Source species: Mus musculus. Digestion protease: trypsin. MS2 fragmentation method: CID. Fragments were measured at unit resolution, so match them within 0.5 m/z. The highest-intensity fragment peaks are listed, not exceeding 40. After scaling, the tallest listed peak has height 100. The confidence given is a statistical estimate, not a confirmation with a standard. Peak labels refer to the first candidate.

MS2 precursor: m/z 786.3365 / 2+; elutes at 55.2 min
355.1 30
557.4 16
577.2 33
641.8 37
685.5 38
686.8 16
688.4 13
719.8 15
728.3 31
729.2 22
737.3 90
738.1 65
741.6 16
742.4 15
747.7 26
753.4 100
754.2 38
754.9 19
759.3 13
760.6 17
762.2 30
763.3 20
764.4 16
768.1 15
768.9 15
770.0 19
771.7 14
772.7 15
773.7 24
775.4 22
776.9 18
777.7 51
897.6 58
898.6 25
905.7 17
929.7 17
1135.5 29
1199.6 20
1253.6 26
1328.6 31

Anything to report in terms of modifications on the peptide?
Yes - phosphorylation on T6.

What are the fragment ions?
557.4 y5; 577.2 b6-H3PO4; 641.8 y11++; 685.5 y12++; 737.3 p-H3PO4++; 777.7 p-H2O++; 897.6 y8; 898.6 y8 isotope; 1135.5 y10; 1199.6 b11; 1328.6 b12

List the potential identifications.
SDSFGT(+79.97)PNEAIEPK, confident

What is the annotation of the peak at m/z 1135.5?
m/z 1135.5 is due to y10, that is, the last 10 residues (GTPNEAIEPK), charge 1+.

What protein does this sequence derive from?
Isoform 3 of Titin (Ttn, A2ASS6-3), residues 5068 to 5081; number of other genes with the same peptide: 1.

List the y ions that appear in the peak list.
y5, y8, y10, y11 and y12.

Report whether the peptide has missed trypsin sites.
The peptide contains none.